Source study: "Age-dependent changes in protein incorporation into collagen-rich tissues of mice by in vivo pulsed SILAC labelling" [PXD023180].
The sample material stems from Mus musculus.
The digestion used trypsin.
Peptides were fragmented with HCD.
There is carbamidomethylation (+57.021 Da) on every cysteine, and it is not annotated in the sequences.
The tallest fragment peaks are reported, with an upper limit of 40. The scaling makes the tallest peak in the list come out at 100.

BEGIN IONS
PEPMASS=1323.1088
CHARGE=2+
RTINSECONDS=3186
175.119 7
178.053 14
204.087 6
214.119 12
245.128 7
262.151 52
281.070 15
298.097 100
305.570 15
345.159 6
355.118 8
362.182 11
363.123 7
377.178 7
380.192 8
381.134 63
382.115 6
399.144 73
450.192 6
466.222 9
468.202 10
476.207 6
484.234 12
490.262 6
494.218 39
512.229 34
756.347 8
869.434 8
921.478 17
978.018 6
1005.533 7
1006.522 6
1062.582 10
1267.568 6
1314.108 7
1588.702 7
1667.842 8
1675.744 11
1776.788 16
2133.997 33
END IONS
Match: CHTLPFITSGTYTCTNGMLLDSR
Confidence: 0.99
Chemical formula: C112H177N31O37S3
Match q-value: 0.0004
From protein: Sushi repeat-containing protein SRPX2 (Srpx2, Q8R054)
Measured neutral mass: 2644.203 Da
Peak identities:
y1: 175.119
y2: 262.151
y3: 377.178
y4: 490.262
y11: 1267.568
y14: 1588.702
y15: 1675.744
y16: 1776.788
y19: 2133.997
b2: 298.097
b3: 399.144
b4: 512.229
b6: 756.347
b7: 869.434
b3-H2O: 381.134
b4-H2O: 494.218
a4: 484.234
p-H2O²⁺: 1314.108
int(PF): 245.128